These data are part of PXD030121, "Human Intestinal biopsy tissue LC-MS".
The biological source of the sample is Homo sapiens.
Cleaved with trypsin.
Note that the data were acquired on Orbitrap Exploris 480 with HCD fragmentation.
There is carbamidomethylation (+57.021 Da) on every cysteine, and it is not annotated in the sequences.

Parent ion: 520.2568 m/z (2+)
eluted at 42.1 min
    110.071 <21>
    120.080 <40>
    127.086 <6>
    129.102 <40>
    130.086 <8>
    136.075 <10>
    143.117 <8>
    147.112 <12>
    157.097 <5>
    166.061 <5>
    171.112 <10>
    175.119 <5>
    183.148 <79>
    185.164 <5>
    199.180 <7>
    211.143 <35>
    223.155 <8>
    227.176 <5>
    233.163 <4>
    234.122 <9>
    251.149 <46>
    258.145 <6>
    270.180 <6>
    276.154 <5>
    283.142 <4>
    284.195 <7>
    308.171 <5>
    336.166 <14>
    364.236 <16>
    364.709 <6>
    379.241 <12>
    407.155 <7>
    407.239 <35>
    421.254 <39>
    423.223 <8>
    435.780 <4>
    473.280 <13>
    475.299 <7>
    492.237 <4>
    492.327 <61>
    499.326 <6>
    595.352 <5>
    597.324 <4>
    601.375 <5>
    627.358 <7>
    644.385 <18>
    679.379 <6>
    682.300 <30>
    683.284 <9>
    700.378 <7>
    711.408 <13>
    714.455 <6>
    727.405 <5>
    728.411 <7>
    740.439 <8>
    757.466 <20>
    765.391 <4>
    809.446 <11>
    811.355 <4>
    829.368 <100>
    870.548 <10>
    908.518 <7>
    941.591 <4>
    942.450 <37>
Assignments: 829.368 y7, 183.148 a2, 120.080 immonium F, 129.102 y1-H2O, 942.450 y8, 211.143 b2, 682.300 y6, 147.112 y1, 130.086 y1-NH3, 423.223 y3, 407.155 internal FGSD, 258.145 y2-H2O, 276.154 y2, 811.355 y7-H2O
Sequence: PLFGSDFEK, 99%
Mods: none
Cleavages seen: 6 of 8
Species: Homo sapiens
Neutral mass: 1038.499 Da
Residues whose order the peaks leave open: G4-D6